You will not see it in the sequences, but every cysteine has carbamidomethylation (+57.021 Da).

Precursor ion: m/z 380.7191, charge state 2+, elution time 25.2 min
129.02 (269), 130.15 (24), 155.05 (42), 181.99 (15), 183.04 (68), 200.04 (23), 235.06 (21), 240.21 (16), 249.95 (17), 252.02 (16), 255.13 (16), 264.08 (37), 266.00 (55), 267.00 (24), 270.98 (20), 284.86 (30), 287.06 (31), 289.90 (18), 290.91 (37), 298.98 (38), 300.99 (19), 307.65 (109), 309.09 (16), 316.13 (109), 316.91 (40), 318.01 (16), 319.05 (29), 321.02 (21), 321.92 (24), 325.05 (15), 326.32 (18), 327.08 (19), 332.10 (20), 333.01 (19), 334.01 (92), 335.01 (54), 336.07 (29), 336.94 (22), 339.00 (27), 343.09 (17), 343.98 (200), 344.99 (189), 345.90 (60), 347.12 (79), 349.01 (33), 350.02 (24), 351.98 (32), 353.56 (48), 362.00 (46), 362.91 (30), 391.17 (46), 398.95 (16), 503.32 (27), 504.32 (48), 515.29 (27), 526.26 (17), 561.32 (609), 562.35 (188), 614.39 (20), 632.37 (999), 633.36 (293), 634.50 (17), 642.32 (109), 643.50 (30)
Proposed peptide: KAGLRSE (near certain, 99%)
Calculated monoisotopic mass: 759.4239 Da | Error: -0.3 ppm | Bonds covered: 5 of 6 | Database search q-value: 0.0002 | Precursor neutral mass: 759.424 Da | Stretches of unproven order: S6-E7
Peaks accounted for: 183.04 is b2-NH3+ | 200.04 is b2+ | 235.06 is y2+ | 307.65 is y6-H2O++ or b6++ | 391.17 is y3+ | 504.32 is y4+ | 561.32 is y5+ | 562.35 is y5+ isotope | 632.37 is y6+ | 633.36 is y6+ isotope

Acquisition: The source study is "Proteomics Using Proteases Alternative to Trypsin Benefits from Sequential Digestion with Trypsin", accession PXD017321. Derived from Schizosaccharomyces pombe OY26. Experimental condition: strain: oy26; material: whole cell lysate; extract: in-gel digest with GluC. Digestion: Glu-C. The peptide ions were fragmented by CID; the mass spectrometer was LTQ Orbitrap Elite. Fragments were measured at unit resolution, so match them within 0.5 m/z.